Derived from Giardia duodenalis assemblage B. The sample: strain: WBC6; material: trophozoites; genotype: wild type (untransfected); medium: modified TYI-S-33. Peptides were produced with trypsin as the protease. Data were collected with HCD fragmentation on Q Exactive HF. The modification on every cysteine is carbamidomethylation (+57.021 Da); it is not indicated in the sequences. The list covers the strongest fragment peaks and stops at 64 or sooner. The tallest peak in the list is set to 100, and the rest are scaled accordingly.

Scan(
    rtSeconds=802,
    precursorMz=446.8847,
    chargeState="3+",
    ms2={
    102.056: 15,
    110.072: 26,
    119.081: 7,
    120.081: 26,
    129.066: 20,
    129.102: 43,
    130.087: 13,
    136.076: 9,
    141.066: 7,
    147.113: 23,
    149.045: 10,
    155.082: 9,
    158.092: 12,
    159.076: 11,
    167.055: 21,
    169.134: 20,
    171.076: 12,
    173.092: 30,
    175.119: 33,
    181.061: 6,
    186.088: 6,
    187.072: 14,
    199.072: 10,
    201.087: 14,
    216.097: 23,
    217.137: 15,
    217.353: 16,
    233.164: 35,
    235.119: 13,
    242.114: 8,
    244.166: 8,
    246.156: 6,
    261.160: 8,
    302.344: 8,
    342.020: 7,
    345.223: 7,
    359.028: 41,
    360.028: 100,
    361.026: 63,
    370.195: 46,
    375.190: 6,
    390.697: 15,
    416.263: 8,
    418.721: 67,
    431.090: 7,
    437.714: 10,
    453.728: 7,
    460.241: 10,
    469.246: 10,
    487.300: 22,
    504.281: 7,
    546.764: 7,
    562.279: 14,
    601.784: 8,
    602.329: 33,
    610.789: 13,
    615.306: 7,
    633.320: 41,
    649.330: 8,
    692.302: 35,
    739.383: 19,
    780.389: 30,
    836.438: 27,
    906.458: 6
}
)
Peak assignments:
| m/z | ion |
|---|---|
| 175.119 | y1 |
| 246.156 | y2 |
| 345.223 | y3 |
| 416.263 | y4 |
| 487.300 | y5 |
| 602.329 | y6 |
| 739.383 | y7 |
| 370.195 | y7^2+ |
| 836.438 | y8 |
| 418.721 | y8^2+ |
| 469.246 | y9^2+ |
| 562.279 | y11^2+ |
| 375.190 | y11^3+ |
| 216.097 | b2 |
| 158.092 | y1-NH3 |
| 460.241 | y9-H2O^2+ |
| 610.789 | y12-NH3^2+ |
| 199.072 | b2-NH3 |
| 110.072 | Imm-H |
Suggested sequence: TNADTPHDAAVAR [firm, 99%]
Molecular formula: C54H87N19O21
Precursor mass error: -0.1 ppm
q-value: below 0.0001
Protein match: Pyruvate, phosphate dikinase (QR46_0698, A0A132NZX6)
Organism: Giardia duodenalis
Precursor neutral mass: 1337.632 Da
Order not fixed by the main ion series: T1-N2, A3-D4